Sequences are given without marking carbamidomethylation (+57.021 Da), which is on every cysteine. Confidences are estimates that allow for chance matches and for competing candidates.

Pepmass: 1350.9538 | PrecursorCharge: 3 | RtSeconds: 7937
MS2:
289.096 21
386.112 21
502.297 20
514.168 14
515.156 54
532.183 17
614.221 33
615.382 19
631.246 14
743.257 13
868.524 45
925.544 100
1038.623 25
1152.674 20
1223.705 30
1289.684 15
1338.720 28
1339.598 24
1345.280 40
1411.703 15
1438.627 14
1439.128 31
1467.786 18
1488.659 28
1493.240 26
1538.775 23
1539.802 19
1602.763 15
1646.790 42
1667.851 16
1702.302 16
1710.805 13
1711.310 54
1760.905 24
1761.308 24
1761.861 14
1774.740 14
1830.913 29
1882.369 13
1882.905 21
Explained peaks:
y4	502.297
y5	615.382
y8	868.524
y9	925.544
y10	1038.623
y11	1152.674
y12	1223.705
y13	1338.720
y14	1467.786
y16	1667.851
y17	1830.913
y28^2	1602.763
y30^2	1710.805
b2	289.096
b4	532.183
b5	631.246
y30-17^2	1702.302
b3-17	386.112
b4-18	514.168
b4-17	515.156
b5-17	614.221
b6-17	743.257
p-17^3	1345.280
Ranking:
1. QCNEVESGYYFTTLDHYIYEAEDANLGPGVIVVER [highly likely, 90%]
Modified residues: only the fixed ones; Monoisotopic mass: 4049.8629 Da; Precursor error: -5.8 ppm; Cleavages seen: 15 of 34; Observed mass: 4049.840 Da

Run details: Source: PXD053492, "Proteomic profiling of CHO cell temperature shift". Sample from Cricetulus griseus. Experimental condition: strain: CHO-K1 (monoclonal antibody producing); material: cells; medium: SFM-II; treatment: 37 °C (no shift). Protein cleavage by trypsin. Measured on Orbitrap Eclipse (HCD).